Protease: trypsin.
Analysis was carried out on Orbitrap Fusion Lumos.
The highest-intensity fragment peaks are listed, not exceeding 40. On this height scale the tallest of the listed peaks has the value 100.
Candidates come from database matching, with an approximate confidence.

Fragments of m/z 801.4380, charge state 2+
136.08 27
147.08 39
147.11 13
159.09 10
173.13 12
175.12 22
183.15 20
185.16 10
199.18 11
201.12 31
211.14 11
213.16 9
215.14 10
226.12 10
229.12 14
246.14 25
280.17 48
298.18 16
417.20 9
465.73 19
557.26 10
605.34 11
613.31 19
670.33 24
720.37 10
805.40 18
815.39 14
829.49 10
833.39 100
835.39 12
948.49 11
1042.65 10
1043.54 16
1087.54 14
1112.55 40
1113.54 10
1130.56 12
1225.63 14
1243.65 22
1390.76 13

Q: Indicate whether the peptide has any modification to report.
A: None to report.

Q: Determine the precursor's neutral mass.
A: By the relation M = (m/z − 1.00728) × 2, M is 1600.861 Da.

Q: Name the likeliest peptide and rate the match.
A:
#1 HSQFIGYPLSLLVQ (prob. 0.99)

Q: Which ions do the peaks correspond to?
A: 136.08 = immonium Y, 147.08 = y1, 173.13 = int. LS-CO, 183.15 = int. PL-CO, 185.16 = int. LV-CO, 201.12 = int. LS, 211.14 = int. PL, 213.16 = int. LV, 229.12 = y2-NH3, 246.14 = y2, 280.17 = int. PLS-H2O, 298.18 = int. PLS, 417.20 = b7++, 465.73 = b8++, 613.31 = b5, 670.33 = b6, 805.40 = a7, 815.39 = b7-H2O, 833.39 = b7, 1043.54 = b9, 1112.55 = b10-H2O, 1113.54 = b10-NH3, 1130.56 = b10, 1225.63 = b11-H2O, 1243.65 = b11